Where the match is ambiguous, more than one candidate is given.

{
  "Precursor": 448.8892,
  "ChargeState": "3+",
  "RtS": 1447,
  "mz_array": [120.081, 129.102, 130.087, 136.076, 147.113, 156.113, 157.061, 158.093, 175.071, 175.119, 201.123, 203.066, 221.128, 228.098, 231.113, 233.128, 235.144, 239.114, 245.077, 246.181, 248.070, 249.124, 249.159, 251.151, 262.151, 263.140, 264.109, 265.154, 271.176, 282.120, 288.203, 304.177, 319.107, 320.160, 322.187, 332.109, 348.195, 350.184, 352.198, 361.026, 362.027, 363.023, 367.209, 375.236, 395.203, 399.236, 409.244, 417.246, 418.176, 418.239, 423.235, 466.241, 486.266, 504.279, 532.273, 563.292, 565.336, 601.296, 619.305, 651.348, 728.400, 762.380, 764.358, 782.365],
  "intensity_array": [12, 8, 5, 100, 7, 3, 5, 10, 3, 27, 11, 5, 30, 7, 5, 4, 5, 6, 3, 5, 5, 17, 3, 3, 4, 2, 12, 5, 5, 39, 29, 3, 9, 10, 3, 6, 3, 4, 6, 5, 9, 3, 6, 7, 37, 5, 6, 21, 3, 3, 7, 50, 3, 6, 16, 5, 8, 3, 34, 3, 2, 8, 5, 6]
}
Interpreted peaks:
175.119 → y1 +R
288.203 → y2 +L
417.246 → y3 +E
532.273 → y4 +D
619.305 → y5 +S
782.365 → y6 +Y
282.120 → b2 +(+43.01)-TH
395.203 → b3 +L
466.241 → b4 +A
563.292 → b5 +P
158.093 → y1-17
271.176 → y2-17
399.236 → y3-18
601.296 → y5-18
764.358 → y6-18
264.109 → b2-18
367.209 → a3
175.071 → int(SD-28)
203.066 → int(SD)
245.077 → int(DE)
251.151 → int(HL)
322.187 → int(HLA)
332.109 → int(SDE)
136.076 → immonium Y
Best match: (+43.01)-THLAPYSDELR
Estimated probability: 90%
Chemical formula: C58H89N17O20
Precursor error: -0.9 ppm
Intensity explained: 63%
Backbone bonds with an ion: 9 of 10
Source protein: Apolipoprotein A-I (APOA1, P02647)
Location: 185-195
Precursor neutral mass: 1343.646 Da

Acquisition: Species: Homo sapiens. Sample conditions: material: serum; clinical group: HLA-conferred type 1 diabetes risk; time: time of delivery. For digestion, trypsin was used. Mass spectrometer: Q Exactive HF. Fragmentation method: HCD.